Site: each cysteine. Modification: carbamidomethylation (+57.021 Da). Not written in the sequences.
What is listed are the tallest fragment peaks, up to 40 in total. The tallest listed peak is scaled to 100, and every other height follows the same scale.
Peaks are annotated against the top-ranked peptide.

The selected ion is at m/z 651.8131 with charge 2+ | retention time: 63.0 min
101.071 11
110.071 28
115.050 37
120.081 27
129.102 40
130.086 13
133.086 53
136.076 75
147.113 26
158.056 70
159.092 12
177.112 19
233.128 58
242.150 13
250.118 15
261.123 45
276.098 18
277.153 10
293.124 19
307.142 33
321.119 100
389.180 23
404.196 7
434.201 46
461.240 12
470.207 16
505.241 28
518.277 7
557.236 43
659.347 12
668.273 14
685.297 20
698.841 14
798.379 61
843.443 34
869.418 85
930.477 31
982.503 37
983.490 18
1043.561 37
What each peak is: 147.113 y1; 307.142 y2; 470.207 y3; 557.236 y4; 685.297 y5; 798.379 y6; 869.418 y7; 982.503 y8; 158.056 b1; 321.119 b2; 434.201 b3; 505.241 b4; 129.102 y1-18; 130.086 y1-17; 668.273 y5-17; 293.124 a2; 242.150 LQ internal; 277.153 YL internal; 101.071 Q immonium; 136.076 Y immonium
Ranked matches:
#1 [Carbamyl]-NYLALQSYCK | 0.99
Elemental formula: C57H87N15O18S | Bonds covered: 9 of 9 | Source protein: PHD finger protein 14 (PHF14, O94880) | Order not fixed by the main ion series: none
Probable co-eluting peptide: PYLSPDILEEK (2+, m/z 652.34): 261.123 b2; 461.240 b4; 843.443 y7; 930.477 y8; 1043.561 y9

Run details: The biological material was derived from Homo sapiens. The sample: strain: U2OS; treatment: hydroxyurea; time: 2 h; extract: His10-SUMO-2 conjugate purification (denaturing). Enzymatic digestion was performed using trypsin. The peptide ions were fragmented by HCD.